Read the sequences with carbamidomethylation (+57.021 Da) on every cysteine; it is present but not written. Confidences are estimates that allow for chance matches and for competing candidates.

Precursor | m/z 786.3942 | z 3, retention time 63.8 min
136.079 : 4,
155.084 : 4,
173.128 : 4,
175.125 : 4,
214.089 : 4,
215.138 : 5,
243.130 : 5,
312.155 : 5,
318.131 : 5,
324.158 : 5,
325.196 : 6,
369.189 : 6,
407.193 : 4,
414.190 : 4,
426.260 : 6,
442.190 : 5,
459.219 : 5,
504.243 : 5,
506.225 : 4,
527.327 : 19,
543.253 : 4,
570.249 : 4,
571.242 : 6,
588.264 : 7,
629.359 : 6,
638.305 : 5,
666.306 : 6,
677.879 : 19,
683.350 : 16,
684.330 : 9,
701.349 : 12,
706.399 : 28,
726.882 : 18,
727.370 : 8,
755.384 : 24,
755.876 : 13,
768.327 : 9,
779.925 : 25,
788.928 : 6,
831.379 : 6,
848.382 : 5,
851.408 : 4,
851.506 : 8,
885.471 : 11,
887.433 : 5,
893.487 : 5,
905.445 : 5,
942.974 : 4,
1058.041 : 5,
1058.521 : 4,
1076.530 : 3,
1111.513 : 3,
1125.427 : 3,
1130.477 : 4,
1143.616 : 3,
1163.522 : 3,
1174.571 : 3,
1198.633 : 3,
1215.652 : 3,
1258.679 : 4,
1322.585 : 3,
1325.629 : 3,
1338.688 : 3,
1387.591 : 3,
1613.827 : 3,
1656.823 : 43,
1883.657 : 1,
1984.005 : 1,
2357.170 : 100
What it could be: {"ELSGSNIFGPPPET[+79.9663]PARPLAAR": "probable"}
Formula: C101H162N29O34P
Precursor mass error: +1.3 ppm
Share of listed intensity explained: 69%
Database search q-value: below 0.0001
Order taken from the database: E1-L2, S3-N6, P10-E13, P15-R17, P18-R22
Explained peaks:
y5 527.327
y8 851.506
y8(2+) 426.260
y13(2+) 726.882
y14(2+) 755.384
y15 1656.823
y16(2+) 885.471
y20(2+) 1058.041
b2 243.130
b6 588.264
b7 701.349
b9 905.445
b13 1325.629
y12-H3PO4(2+) 629.359
y13-H3PO4(2+) 677.879
y14-H3PO4(2+) 706.399
y15-H3PO4(2+) 779.925
y17-H3PO4(2+) 893.487
b3-H2O 312.155
b6-H2O 570.249
b6-NH3 571.242
b7-NH3 684.330
b8-NH3 831.379
b9-H2O 887.433
a2 215.138
precursor 2357.170
PPE internal 324.158
PAR internal 325.196

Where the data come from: Protease: trypsin. Acquisition instrument: TripleTOF 5600.